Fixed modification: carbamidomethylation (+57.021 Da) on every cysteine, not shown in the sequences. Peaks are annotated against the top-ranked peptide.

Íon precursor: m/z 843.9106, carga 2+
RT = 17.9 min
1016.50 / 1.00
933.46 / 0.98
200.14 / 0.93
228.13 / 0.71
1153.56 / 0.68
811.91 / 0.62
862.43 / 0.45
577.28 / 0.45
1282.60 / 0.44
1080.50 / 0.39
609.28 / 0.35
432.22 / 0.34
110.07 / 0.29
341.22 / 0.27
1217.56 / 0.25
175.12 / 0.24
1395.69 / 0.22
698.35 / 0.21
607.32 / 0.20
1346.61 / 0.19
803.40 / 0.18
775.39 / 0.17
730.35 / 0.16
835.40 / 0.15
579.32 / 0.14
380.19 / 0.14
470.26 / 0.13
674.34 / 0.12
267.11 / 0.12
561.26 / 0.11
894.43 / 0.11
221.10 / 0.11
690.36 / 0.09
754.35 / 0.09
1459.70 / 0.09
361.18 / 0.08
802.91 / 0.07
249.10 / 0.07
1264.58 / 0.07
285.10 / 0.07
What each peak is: 175.12 (y1), 361.18 (y3), 432.22 (y4), 561.26 (y5), 674.34 (y6), 775.39 (y7), 862.43 (y8), 933.46 (y9), 1080.50 (y10), 1217.56 (y11), 609.28 (y11++), 1346.61 (y12), 730.35 (y13++), 228.13 (b2), 341.22 (b3), 470.26 (b4), 607.32 (b5), 754.35 (b6), 1016.50 (y10-CH4SO), 1153.56 (y11-CH4SO), 577.28 (y11-CH4SO++), 1282.60 (y12-CH4SO), 1395.69 (y13-CH4SO), 698.35 (y13-CH4SO++), 690.36 (b6-CH4SO), 200.14 (a2), 579.32 (a5), 811.91 (p-CH4SO++), 835.40 (p-NH3++), 249.10 (int EH-H2O), 267.11 (int EH), 285.10 (int HM(ox)), 380.19 (int LEH), 110.07 (imm. H)
Proposed peptide: NILEHM(ox)ASTLEAGER
Probability correct: 99%
PTMs: oxidation on M6; Elemental formula: C69H115N21O26S; Error: +1.4 ppm; Protein's organism: Vibrio cholerae; Order not fixed by the main ion series: N1-I2, G13-E14

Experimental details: The origin of the sample is Vibrio cholerae O1 biovar El Tor str. N16961. Sample conditions: strain: N16961; material: membrane fraction; fraction: gel band 10. Digestion protease: trypsin. The instrument was Orbitrap Fusion Lumos.